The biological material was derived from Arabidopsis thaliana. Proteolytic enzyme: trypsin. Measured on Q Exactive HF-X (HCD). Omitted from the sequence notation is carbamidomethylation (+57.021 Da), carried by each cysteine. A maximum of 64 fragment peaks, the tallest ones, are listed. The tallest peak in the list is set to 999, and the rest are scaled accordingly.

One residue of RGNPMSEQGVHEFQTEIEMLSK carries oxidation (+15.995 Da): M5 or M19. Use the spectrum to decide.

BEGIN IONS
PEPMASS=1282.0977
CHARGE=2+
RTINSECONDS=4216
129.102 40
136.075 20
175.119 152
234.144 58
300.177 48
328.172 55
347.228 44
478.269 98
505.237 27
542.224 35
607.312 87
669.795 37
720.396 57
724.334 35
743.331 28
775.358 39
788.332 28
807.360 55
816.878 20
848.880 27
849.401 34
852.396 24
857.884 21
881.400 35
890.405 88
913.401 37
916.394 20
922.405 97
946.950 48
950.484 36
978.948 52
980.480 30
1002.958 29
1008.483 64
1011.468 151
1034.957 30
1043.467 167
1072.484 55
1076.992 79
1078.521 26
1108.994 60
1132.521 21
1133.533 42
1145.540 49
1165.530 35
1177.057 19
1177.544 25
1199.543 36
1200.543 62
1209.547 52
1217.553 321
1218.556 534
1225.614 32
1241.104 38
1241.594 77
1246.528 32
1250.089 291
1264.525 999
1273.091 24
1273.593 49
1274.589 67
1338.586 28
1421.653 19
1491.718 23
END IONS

site: M5 | peptide: RGNPM(ox)SEQGVHEFQTEIEMLSK. The fragment evidence, y4 at 478.269, b16²⁺ at 922.405 and b18²⁺ at 1043.467, agrees with M5 but not with M19.

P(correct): 99%
Peaks accounted for: 129.102 is y1-H2O, 234.144 is y2, 300.177 is a3, 328.172 is b3, 347.228 is y3, 478.269 is y4, 607.312 is y5, 669.795 is b12²⁺, 720.396 is y6, 724.334 is b7-CH4SO, 743.331 is b13²⁺, 788.332 is b7, 807.360 is b14²⁺, 848.880 is b15-H2O²⁺, 852.396 is b8-CH4SO, 857.884 is b15²⁺, 913.401 is b16-H2O²⁺, 916.394 is b8, 922.405 is b16²⁺, 950.484 is y8, 978.948 is b17²⁺, 1008.483 is b10-CH4SO, 1034.957 is b18-NH3²⁺, 1043.467 is b18²⁺, 1072.484 is b10, 1108.994 is b19²⁺, 1145.540 is b11-CH4SO, 1165.530 is b20²⁺, 1200.543 is b21-NH3²⁺, 1209.547 is b11, 1225.614 is y10, 1273.091 is p-H2O²⁺, 1273.593 is p-NH3²⁺, 1274.589 is b12-CH4SO, 1338.586 is b12, 1421.653 is b13-CH4SO, 1491.718 is y12